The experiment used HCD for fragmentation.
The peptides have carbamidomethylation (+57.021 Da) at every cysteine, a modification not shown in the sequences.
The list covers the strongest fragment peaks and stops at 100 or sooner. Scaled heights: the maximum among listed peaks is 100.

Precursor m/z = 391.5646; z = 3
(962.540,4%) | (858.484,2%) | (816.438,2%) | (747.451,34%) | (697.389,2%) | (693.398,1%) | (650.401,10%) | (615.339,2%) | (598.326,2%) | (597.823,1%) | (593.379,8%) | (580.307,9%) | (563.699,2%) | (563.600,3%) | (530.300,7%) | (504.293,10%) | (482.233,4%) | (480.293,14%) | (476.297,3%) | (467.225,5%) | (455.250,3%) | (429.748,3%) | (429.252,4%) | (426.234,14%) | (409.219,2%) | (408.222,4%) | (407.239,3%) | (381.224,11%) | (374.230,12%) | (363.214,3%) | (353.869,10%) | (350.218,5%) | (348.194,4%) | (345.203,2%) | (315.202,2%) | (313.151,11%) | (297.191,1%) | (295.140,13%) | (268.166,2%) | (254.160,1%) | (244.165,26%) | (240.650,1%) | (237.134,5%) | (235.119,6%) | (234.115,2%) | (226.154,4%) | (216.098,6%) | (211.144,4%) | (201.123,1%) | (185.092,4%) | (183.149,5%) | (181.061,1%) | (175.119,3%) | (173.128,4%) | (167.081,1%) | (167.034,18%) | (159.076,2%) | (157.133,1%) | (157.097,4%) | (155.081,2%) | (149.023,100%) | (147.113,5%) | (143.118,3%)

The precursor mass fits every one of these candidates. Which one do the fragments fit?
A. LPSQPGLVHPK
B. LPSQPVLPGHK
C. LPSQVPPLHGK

A, peptide LPSQPGLVHPK.

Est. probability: 99%
Ion assignments: y1+ (147.113), a2+ (183.149), b2+ (211.144), y2-H2O+ (226.154), y4++ (240.650), y2+ (244.165), internal PGL (268.166), internal PSQ-H2O (295.140), y5++ (297.191), internal PSQ (313.151), internal LVH (350.218), y10+++ (353.869), y3-H2O+ (363.214), y7++ (374.230), y3+ (381.224), internal GLVH (407.239), b4-H2O+ (408.222), b4+ (426.234), y8-NH3++ (429.748), internal PSQPG (467.225), y4+ (480.293), internal PGLVH (504.293), y10++ (530.300), b6+ (580.307), y5+ (593.379), y6+ (650.401), b7+ (693.398), y7+ (747.451), y8-NH3+ (858.484), y9+ (962.540)